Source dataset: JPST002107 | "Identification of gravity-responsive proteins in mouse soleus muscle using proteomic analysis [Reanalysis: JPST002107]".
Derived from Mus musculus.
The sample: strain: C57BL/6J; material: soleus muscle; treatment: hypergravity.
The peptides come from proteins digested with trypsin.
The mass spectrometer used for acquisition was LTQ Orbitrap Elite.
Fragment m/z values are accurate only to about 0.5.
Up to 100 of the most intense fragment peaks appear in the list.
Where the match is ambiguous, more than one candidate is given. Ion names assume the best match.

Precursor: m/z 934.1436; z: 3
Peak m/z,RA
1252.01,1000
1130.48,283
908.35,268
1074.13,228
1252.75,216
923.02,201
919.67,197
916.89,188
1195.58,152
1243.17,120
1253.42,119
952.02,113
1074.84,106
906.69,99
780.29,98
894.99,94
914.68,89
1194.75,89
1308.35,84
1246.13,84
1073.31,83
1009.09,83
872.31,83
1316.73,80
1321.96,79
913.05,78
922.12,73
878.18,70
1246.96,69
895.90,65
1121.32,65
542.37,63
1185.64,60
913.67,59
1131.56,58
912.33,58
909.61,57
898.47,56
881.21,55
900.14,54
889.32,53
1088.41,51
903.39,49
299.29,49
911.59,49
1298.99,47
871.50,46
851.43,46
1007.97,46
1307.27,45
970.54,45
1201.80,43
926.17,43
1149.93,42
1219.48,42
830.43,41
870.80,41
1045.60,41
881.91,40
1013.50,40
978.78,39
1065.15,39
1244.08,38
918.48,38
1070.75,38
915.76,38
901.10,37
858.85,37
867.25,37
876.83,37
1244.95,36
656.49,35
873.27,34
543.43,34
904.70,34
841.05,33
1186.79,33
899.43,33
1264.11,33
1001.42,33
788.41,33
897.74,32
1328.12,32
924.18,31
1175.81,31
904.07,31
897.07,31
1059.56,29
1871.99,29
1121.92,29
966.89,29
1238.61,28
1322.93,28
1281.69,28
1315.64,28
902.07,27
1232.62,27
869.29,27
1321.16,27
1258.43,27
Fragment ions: {"299.29": "b2", "542.37": "b4", "780.29": "y15 2+", "894.99": "y17 2+", "914.68": "b15 2+", "1009.09": "y19 2+", "1059.56": "y11", "1073.31": "y20 2+", "1130.48": "y21 2+", "1194.75": "y22 2+", "1252.01": "y23 2+", "1315.64": "y24 2+"}
Proposed sequence: (cam)-LQNEIEDLMVDVERSNAAAAALDKK
Confidence: favoured, 80%
Alternatives: none
Precursor neutral mass: 2799.409 Da